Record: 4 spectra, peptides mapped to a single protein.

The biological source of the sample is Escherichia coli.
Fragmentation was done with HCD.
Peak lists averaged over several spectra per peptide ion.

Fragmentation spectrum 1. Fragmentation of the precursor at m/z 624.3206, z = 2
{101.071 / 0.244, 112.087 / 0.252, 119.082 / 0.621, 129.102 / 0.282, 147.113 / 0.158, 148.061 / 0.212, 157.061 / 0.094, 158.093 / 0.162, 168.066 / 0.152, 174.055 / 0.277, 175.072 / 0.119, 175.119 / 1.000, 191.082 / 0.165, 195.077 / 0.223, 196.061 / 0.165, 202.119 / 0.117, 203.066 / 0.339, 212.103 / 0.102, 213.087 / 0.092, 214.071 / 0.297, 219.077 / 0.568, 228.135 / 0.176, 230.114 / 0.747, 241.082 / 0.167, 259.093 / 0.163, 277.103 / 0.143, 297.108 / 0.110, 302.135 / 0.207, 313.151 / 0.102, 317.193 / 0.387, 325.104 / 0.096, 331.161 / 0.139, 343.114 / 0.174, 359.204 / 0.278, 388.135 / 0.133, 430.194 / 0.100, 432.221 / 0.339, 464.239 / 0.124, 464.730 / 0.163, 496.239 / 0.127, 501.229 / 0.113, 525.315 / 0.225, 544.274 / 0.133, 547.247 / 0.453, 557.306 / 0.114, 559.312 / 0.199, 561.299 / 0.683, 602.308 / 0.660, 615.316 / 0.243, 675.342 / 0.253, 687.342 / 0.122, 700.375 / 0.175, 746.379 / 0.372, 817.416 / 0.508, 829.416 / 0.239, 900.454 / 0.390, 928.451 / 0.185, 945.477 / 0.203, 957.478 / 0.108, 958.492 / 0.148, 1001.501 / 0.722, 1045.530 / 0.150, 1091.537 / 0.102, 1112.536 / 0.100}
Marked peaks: 175.12 y_1; 561.30 y_5; 359.20 y_6^2+; 230.11 b_2; 331.16 b_3; 687.34 b_6; 158.09 y_1-17; 544.27 y_5-17; 700.38 y_6-17; 829.42 y_7-17; 900.45 y_8-17; 1001.50 y_9-17; 212.10 b_2-18; 213.09 b_2-17; 313.15 b_3-18; 202.12 a_2; 615.32 p-18^2+; 302.14 internal TAE; 430.19 internal QTAE; 101.07 imm(Q); 112.09 imm(R-17)
Suggested sequence: TQTAERPSTTR
Conf.: secure, 99%

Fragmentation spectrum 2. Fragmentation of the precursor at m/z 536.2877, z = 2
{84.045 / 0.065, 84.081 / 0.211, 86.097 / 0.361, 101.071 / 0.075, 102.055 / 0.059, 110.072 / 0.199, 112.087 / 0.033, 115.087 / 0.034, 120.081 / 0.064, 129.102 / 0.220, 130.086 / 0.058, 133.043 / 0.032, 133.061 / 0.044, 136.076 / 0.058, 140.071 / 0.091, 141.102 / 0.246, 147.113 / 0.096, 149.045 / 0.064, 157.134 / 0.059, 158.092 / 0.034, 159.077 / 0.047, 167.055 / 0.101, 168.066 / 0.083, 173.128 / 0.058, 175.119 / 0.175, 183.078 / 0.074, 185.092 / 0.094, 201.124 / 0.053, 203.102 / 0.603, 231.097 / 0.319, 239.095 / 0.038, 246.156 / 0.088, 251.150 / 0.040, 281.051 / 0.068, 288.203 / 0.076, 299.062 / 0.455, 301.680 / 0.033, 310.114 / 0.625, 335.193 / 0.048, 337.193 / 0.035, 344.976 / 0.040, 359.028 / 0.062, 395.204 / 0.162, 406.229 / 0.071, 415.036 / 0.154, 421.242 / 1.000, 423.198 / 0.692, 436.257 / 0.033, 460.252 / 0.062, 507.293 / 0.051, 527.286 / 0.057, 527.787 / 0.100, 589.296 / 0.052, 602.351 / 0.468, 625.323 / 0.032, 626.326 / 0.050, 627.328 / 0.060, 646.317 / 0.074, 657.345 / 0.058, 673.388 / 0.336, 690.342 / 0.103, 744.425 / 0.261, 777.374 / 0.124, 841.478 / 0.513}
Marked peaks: 147.11 y_1; 335.19 y_3; 406.23 y_4; 602.35 y_6; 301.68 y_6^2+; 673.39 y_7; 744.43 y_8; 841.48 y_9; 421.24 y_9^2+; 231.10 b_2; 129.10 y_1-18; 130.09 y_1-17; 203.10 a_2; 527.29 p-18^2+; 159.08 internal AS; 337.19 internal PAAP; 436.26 internal PAAPV; 507.29 internal PAAPVA; 84.05 imm(E-18); 84.08 imm(K-17); 102.06 imm(E)
Suggested sequence: TEPAAPVASTK
Conf.: secure, 99%

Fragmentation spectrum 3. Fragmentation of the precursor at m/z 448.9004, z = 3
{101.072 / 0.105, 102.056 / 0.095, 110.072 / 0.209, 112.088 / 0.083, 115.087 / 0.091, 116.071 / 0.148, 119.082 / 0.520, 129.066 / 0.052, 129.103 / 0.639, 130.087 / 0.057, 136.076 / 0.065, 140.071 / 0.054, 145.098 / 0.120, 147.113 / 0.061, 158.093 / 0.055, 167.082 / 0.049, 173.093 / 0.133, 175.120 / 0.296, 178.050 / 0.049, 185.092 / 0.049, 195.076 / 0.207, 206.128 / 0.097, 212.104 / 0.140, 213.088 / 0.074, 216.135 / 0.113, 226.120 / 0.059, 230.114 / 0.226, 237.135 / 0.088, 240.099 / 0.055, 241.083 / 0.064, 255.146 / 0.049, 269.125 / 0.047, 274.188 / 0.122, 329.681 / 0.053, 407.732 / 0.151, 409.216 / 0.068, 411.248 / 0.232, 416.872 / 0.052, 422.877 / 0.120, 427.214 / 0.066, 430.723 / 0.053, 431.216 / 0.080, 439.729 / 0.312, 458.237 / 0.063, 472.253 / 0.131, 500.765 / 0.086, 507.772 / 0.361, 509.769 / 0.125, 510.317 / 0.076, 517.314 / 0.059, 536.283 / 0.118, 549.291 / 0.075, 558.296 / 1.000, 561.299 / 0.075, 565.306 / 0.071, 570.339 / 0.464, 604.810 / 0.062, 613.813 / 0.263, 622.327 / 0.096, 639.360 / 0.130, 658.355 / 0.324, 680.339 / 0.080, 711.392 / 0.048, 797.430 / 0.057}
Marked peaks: 116.07 y_1; 561.30 y_5; 658.36 y_6; 329.68 y_6^2+; 407.73 y_7^2+; 472.25 y_8^2+; 507.77 y_9^2+; 558.30 y_10^2+; 622.33 y_11^2+; 230.11 b_2; 255.15 y_2-17; 797.43 y_7-17; 549.29 y_10-18^2+; 613.81 y_11-17^2+; 212.10 b_2-18; 213.09 b_2-17; 427.21 b_8-18^2+; 458.24 internal TAER; 101.07 imm(Q); 102.06 imm(E); 112.09 imm(R-17)
Suggested sequence: TQTAERPSTTRP
Conf.: secure, 99%

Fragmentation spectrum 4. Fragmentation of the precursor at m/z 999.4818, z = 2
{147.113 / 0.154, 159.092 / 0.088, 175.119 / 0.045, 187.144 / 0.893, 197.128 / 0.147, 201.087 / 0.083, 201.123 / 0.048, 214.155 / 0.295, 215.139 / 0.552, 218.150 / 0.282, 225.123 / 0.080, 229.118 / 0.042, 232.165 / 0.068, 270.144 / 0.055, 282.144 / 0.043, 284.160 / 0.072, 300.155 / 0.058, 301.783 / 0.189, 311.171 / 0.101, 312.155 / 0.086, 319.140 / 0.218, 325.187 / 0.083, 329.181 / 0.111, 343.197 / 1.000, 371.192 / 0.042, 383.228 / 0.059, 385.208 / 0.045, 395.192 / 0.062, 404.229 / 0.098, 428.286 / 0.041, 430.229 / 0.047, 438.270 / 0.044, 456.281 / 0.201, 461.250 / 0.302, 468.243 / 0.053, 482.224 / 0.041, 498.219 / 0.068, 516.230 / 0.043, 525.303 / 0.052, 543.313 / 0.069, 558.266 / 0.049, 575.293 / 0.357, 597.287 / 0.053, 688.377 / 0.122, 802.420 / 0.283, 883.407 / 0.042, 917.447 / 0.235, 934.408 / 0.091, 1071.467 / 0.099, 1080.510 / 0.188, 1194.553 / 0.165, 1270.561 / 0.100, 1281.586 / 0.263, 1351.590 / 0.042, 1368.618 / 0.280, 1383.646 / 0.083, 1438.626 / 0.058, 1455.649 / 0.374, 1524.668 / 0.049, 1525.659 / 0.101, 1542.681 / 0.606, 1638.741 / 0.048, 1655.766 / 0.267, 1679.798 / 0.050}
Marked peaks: 147.11 y_1; 218.15 y_2; 404.23 y_3; 461.25 y_4; 575.29 y_5; 688.38 y_6; 802.42 y_7; 917.45 y_8; 1080.51 y_9; 1194.55 y_10; 1281.59 y_11; 1368.62 y_12; 1455.65 y_13; 1542.68 y_14; 1655.77 y_15; 215.14 b_2; 343.20 b_3; 456.28 b_4; 543.31 b_5; 201.12 y_2-17; 558.27 y_5-17; 1351.59 y_12-17; 1438.63 y_13-17; 1524.67 y_14-18; 1525.66 y_14-17; 1638.74 y_15-17; 883.41 y_16-18^2+; 197.13 b_2-18; 325.19 b_3-18; 438.27 b_4-18; 525.30 b_5-18; 187.14 a_2; 428.29 a_4; 311.17 internal QLS-18; 329.18 internal QLS; 159.09 imm(W)
Suggested sequence: TLQLSSSSNYDNLNGWAK
Conf.: secure, 99%

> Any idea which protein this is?
Cell division protein DamX (damX, P11557).

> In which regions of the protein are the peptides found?
TQTAERPSTTR (245-255), TQTAERPSTTRP (245-256), TEPAAPVASTK (286-296), TLQLSSSSNYDNLNGWAK (349-366).

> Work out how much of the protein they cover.
The sequence coverage is 41 of 428 residues, equal to 10%.